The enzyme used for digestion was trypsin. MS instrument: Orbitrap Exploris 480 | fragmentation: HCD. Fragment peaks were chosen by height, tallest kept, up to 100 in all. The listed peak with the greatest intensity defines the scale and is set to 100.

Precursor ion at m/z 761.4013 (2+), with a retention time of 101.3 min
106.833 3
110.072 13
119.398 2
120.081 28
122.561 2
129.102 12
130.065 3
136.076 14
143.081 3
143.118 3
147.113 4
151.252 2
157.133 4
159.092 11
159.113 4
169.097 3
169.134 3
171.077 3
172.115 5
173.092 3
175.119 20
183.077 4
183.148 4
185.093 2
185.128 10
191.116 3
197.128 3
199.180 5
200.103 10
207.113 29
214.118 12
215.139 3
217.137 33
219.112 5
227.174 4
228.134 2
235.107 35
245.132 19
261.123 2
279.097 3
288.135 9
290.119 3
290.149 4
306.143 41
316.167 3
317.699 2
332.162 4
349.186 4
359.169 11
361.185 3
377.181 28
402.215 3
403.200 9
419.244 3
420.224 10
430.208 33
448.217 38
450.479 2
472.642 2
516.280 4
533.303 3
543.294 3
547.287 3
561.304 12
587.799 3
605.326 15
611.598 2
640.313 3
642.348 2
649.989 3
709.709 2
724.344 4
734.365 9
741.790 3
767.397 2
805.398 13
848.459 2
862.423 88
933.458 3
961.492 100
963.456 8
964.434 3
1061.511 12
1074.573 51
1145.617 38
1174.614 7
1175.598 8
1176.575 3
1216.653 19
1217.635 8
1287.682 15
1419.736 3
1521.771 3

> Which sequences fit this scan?
SFAAAIVGAEWIMR 90%

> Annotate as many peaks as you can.
y8 (961.492), y7 (862.423), y9 (1074.573), b3 (306.143), y10 (1145.617), b5 (448.217), b2 (235.107), internal-IM-CO (217.137), b5-H2O (430.208), a2 (207.113), imm. F (120.081), b4 (377.181), y1 (175.119), b12 (1216.653), internal-IM (245.132), y4 (605.326), y12 (1287.682), y6 (805.398), internal-AAA (214.118), b6 (561.304), b4-H2O (359.169), imm. W (159.092), a5 (420.224), internal-AI (185.128), y5 (734.365), b3-H2O (288.135), internal-FA (219.112), internal-AI-CO (157.133), internal-FAA (290.149), a4 (349.186), internal-AA (143.081), internal-FA-CO (191.116), y3 (419.244), b6-H2O (543.294), internal-FAAA (361.185), y3-NH3 (402.215), internal-VGA (228.134)

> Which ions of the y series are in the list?
y1, y3, y4, y5, y6, y7, y8, y9, y10 and y12.

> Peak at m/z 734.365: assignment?
That's y5 at m/z 734.365, in other words the last 5 residues (EWIMR), charge 1+.